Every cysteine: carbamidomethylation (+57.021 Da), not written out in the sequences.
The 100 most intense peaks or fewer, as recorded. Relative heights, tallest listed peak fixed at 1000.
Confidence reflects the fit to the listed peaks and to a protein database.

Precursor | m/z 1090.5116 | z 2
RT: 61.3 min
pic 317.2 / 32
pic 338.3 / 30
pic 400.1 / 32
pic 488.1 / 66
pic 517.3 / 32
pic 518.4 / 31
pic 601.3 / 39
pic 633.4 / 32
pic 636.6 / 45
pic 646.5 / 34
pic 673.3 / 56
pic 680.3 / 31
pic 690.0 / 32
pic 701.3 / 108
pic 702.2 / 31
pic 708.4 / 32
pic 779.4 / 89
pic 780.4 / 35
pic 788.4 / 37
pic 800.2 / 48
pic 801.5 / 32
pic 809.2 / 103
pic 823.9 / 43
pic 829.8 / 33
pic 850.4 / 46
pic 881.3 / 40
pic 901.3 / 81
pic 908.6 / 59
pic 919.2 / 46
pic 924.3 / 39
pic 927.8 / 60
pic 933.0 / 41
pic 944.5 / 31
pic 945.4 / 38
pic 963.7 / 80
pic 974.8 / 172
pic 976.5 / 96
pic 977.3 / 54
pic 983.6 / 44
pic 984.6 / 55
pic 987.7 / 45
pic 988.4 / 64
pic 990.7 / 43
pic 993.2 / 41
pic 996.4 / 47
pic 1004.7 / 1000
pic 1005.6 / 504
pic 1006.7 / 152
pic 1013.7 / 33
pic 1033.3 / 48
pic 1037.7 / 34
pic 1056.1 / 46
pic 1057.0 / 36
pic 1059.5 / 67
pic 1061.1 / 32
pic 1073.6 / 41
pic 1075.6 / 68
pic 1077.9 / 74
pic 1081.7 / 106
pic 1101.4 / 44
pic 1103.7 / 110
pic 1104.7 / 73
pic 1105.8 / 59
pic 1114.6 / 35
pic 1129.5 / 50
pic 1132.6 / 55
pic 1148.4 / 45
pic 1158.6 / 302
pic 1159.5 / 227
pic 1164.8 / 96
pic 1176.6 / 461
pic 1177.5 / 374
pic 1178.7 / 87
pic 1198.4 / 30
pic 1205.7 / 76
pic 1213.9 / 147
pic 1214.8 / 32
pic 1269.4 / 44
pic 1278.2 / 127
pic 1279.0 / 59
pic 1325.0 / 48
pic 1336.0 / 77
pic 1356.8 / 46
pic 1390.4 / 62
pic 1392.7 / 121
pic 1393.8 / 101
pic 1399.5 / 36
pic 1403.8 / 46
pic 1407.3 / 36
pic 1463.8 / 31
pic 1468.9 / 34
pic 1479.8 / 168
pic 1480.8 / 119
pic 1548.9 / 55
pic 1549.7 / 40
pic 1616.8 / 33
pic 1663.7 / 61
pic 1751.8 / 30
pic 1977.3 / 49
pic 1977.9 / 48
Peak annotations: 317.2 y3, 517.3 y5, 701.3 b6, 702.2 b6 isotope, 779.4 y7, 780.4 y7 isotope, 788.4 b7, 809.2 y16++, 919.2 y18++, 974.8 y19-H2O++, 976.5 b9, 983.6 y19++, 1004.7 y10, 1005.6 y10 isotope, 1059.5 b10-H2O, 1081.7 precursor-H2O++, 1103.7 y11, 1104.7 y11 isotope, 1158.6 b11-H2O, 1159.5 b11-H2O isotope, 1176.6 b11, 1177.5 b11 isotope, 1392.7 y14, 1393.8 y14 isotope, 1479.8 y15, 1480.8 y15 isotope, 1548.9 b15, 1549.7 b15 isotope, 1663.7 b16
Top candidate: VDEGYHSGMTVPGAFDSLIGK 0.90
Precursor error: -7.8 ppm
From protein: biotin carboxylase (H641_06855, U1F989)

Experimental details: Organism of origin: Cutibacterium granulosum DSM 20700. Proteins were digested with trypsin. Run on Orbitrap Fusion Lumos, fragmented with CID. Fragment m/z values are accurate only to about 0.5.